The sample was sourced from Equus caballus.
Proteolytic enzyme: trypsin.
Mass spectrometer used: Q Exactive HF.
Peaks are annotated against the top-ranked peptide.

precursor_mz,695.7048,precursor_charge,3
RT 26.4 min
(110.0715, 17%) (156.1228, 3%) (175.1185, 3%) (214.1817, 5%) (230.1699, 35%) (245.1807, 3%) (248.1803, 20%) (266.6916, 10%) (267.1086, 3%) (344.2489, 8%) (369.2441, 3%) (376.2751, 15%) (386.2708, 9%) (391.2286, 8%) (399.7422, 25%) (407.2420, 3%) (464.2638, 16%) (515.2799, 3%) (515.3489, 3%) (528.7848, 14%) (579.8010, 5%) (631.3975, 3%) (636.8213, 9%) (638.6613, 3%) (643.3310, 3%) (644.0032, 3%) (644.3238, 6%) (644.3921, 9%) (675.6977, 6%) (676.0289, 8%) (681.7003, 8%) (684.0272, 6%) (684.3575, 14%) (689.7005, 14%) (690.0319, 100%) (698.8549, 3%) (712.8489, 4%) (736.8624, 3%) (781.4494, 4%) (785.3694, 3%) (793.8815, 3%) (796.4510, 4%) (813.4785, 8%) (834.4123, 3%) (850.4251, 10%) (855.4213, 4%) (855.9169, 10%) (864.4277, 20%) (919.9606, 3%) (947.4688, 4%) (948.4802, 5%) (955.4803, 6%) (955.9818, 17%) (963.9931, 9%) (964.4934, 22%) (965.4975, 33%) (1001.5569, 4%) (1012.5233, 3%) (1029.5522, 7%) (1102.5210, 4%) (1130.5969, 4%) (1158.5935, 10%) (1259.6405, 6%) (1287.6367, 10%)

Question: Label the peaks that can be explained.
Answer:
mz,ion
690.0319,precursor-NH3(3+)
230.1699,cleaved tag
399.7422,y4(2+)
110.0715,imm H
464.2638,y5(2+)
376.2751,y1
689.7005,precursor-H2O(3+)
528.7848,y6(2+)
850.4251,y12(2+)
1287.6367,b9
1158.5935,b8
266.6916,y2(2+)
636.8213,y8(2+)
386.2708,b1
644.3921,y3-NH3
391.2286,y4-NH3(2+)
813.4785,b5
1029.5522,b7
644.3238,b9(2+)
1259.6405,a9
579.8010,b8(2+)
1130.5969,a8
855.4213,b12(2+)
712.8489,b10(2+)
1001.5569,a7
781.4494,y4-NH3
796.4510,b5-NH3
515.3489,y2-NH3
515.2799,b7(2+)
793.8815,y11(2+)
736.8624,y10(2+)
785.3694,y11-NH3(2+)
407.2420,b5(2+)
1012.5233,b7-NH3
267.1086,internal-EH

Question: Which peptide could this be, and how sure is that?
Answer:
1. (+229.16)-RLNAESEEEHERK(+229.16) (prob. 99%)

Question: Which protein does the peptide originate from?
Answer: Myomesin 2 (MYOM2, F7AS17), residues 74 to 86.

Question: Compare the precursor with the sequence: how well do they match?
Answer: That is an error of -4.3 ppm, since the calculated m/z is 695.7078.

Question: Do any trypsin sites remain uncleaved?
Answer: The missed-cleavage count is 2, with no cut after R1 and R12.